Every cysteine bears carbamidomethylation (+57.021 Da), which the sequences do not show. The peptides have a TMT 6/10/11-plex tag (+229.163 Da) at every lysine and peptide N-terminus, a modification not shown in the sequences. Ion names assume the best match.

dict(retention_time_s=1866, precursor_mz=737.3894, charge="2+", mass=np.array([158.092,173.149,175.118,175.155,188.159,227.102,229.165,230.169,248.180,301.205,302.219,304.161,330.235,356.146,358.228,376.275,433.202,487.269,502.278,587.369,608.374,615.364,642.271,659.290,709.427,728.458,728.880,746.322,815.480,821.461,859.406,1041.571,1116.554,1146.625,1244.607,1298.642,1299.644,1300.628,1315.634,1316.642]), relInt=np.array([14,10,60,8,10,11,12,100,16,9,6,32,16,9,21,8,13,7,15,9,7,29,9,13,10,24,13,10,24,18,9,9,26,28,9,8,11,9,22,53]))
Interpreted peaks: 230.169: cleaved tag, 175.118: y1, 304.161: y2, 615.364: b4, 1116.554: y10, 815.480: b6, 728.458: b5, 358.228: b1, 330.235: a1, 502.278: b3, 158.092: y1-NH3, 728.880: precursor-NH3^2+, 433.202: y3, 659.290: y5, 227.102: internal PE, 1299.644: b10, 746.322: y6, 642.271: y5-NH3, 859.406: y7, 587.369: a4, 356.146: internal PEE, 1041.571: b8
Peptide candidates:
1) QGSLLSPEEER	0.99
Modified residues: only the fixed ones
Theoretical neutral mass: 1472.7674 Da
Intensity explained: 66%
Protein: Kinesin-like protein KIF7 (KIF7, Q2M1P5)
Location: 1030-1040
Neutral mass: 1472.764 Da

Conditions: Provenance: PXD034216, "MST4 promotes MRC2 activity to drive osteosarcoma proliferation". Sample from Homo sapiens. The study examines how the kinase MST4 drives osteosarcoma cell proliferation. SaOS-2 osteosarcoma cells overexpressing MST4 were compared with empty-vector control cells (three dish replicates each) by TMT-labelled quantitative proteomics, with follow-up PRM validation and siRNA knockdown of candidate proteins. Conditions of this sample: strain: SaOS-2; material: osteosarcoma cells; tmt mix: MST4 overexpression and empty vector control, three replicates each. Digestion: trypsin. Acquisition: HCD on Orbitrap Fusion.